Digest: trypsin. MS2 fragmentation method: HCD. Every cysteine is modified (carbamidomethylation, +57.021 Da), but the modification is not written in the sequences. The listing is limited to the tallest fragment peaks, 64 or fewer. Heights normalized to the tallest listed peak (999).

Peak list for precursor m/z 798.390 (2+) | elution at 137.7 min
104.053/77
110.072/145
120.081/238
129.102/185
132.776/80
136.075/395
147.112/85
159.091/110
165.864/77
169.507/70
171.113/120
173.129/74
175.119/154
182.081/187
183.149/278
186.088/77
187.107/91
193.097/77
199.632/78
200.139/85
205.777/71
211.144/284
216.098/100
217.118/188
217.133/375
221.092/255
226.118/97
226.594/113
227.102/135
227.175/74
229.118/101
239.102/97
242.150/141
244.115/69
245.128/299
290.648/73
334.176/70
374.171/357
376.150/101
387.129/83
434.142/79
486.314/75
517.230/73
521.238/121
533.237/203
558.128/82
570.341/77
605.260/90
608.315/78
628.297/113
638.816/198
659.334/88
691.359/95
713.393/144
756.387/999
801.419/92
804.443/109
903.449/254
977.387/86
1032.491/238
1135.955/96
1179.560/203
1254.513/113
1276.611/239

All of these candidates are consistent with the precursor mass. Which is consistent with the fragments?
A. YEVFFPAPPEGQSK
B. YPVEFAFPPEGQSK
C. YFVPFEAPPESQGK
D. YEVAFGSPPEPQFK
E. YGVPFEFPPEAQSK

Final answer: E, YGVPFEFPPEAQSK.

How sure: 99%
Fragment matches: 756.387 y7, 136.075 imm. Y, 374.171 int(PFE), 221.092 b2, 903.449 y8, 1276.611 y11, 120.081 imm. F, 1032.491 y9, 1179.560 y10, 638.816 y11^2, 217.118 y2-17, 129.102 y1-18, 521.238 int(PFEF), 659.334 y6, 147.112 y1, 193.097 a2